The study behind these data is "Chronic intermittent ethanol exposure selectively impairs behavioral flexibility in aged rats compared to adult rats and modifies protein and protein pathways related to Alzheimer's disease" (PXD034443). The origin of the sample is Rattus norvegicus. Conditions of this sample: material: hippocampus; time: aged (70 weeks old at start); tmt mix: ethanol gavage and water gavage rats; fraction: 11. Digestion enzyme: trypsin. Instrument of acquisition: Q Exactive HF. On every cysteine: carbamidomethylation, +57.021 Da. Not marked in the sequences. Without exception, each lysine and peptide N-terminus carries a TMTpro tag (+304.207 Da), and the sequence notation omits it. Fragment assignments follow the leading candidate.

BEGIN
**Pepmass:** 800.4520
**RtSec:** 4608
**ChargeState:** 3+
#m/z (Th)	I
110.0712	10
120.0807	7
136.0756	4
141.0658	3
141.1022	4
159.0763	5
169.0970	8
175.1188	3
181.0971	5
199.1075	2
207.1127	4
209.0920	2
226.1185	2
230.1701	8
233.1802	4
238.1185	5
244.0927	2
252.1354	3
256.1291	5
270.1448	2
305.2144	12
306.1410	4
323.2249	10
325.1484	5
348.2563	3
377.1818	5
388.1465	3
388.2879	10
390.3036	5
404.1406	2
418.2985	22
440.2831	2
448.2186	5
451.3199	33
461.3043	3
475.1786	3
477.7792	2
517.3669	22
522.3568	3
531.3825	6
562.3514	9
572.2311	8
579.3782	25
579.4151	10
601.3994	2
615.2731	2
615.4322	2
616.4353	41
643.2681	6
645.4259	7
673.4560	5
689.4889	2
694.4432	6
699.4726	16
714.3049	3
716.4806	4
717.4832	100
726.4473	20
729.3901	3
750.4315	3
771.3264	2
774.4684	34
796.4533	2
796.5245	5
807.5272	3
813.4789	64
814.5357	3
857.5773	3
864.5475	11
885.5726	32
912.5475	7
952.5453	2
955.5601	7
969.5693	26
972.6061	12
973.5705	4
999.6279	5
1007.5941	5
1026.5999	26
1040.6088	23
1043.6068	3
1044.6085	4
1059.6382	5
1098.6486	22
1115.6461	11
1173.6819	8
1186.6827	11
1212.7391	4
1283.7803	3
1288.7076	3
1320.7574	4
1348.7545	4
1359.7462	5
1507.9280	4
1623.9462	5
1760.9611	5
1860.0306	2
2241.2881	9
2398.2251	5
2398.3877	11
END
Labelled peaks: y1 = 451.3199, y2 = 579.3782, y3 = 726.4473, y4 = 813.4789, y5 = 912.5475, y6 = 969.5693, y7 = 1040.6088, b1 = 418.2985, b2 = 517.3669, b3 = 616.4353, b4 = 717.4832, b5 = 814.5357, b6 = 885.5726, b7 = 972.6061, b8 = 1059.6382, b10 = 1173.6819, b11 = 1288.7076, b12 = 1359.7462, y2-NH3 = 562.3514, y4-NH3 = 796.4533, y6-NH3 = 952.5453, b4-H2O = 699.4726, b5-H2O = 796.5245, b9-H2O = 1098.6486, a1 = 390.3036, a4 = 689.4889, a6 = 857.5773, int. AS-H2O = 141.0658, int. PA-CO = 141.1022, int. AS = 159.0763, int. PA = 169.0970, int. TP-H2O = 181.0971, int. TP = 199.1075, int. PAS-H2O = 238.1185, int. GDA = 244.0927, int. TPA-H2O = 252.1354, int. PAS = 256.1291, int. TPA = 270.1448, F immonium = 120.0807, intact tag = 305.2144
ID: LVVTPASSGGDAAGVSFQK
Conf.: very strong
Modified residues: only the fixed ones; Chemical formula: C94[13C]14H177N23[15N]4O33; Calculated mass: 2398.3353 Da; Matched intensity: 62%; Order not fixed by the main ion series: none